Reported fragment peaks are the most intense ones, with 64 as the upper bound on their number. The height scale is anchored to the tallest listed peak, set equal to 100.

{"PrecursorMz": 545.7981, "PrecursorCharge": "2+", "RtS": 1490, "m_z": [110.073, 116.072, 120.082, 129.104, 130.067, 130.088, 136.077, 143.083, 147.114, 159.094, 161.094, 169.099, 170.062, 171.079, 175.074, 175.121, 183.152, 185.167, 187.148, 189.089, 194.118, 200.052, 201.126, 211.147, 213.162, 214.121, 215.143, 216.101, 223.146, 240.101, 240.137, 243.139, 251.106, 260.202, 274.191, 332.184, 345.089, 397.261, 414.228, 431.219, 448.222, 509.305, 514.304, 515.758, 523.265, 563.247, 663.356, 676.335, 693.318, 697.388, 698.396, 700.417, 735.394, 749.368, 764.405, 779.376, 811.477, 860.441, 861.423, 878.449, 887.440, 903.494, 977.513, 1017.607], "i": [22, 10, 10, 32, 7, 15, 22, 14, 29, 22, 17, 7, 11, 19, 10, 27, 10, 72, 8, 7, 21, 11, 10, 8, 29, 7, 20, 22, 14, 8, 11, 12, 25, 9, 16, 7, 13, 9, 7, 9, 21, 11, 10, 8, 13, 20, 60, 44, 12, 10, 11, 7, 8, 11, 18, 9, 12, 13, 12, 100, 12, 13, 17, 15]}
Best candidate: IVNTPYEVR (secure, 99%)
Formula: C49H79N13O15; Mass error: -0.2 ppm; Intensity explained: 36%; Organism: Drosophila melanogaster; Measured neutral mass: 1089.582 Da; Residues whose order the peaks leave open: P5-E7
Peaks accounted for:
ion	m/z
immonium Y	136.077
y_1	175.121
a_2	185.167
b_2	213.162
y_2	274.191
y_5^2	332.184
y_7-17^2	431.219
y_5	663.356
y_6	764.405
y_7-18	860.441
y_7-17	861.423
y_7	878.449
y_8	977.513

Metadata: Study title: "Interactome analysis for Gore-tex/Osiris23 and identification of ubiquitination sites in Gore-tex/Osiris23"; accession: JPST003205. Derived from Drosophila melanogaster. The study asks how the ER protein Gore-tex/Osiris23 (Gox) drives nanopore formation in Drosophila olfactory hair cuticle through ER-phagy and endocytosis. Affinity purification mass spectrometry of tagged Gox expressed in S2 cells was used to find interacting proteins, and a PTM analysis mapped Gox ubiquitination sites. Conditions of this sample: strain: Schneider 2 (S2) cells; material: cultured cells; medium: Sf-900II serum-free medium. The proteins were cleaved with trypsin.